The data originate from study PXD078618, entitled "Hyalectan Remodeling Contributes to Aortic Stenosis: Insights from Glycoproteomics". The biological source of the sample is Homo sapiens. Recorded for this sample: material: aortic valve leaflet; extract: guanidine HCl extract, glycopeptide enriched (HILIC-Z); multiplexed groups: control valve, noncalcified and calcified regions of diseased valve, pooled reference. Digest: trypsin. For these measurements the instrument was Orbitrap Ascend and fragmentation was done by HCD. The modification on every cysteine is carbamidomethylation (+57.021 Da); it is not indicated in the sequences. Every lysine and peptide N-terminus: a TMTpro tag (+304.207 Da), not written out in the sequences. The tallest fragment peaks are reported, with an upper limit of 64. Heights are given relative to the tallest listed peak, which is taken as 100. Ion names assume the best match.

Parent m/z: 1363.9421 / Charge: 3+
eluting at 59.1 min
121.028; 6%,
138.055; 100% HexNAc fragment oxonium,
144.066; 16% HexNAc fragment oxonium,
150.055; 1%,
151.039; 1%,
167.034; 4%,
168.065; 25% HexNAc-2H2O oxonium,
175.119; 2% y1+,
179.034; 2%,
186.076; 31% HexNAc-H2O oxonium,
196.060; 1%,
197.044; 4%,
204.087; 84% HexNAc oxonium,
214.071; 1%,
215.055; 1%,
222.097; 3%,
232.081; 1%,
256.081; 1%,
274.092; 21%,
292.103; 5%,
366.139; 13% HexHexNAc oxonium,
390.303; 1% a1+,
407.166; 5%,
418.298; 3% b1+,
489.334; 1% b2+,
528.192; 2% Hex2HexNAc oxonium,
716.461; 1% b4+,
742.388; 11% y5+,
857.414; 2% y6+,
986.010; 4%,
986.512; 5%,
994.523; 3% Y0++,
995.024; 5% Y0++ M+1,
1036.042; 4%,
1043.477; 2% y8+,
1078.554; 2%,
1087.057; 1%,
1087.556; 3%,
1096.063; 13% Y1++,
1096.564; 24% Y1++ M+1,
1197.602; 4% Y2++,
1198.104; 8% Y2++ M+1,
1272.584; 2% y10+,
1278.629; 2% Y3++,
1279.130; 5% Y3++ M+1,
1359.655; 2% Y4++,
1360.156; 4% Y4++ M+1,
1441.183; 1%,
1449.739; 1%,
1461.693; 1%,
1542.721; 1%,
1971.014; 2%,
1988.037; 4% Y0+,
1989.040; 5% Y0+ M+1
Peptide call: LANLTQGEDQYYLR, glycosylated (about 2102 Da of glycan, composition uncertain)
Reliability: fairly high
Competing matches: none
Neutral mass: 4088.804 Da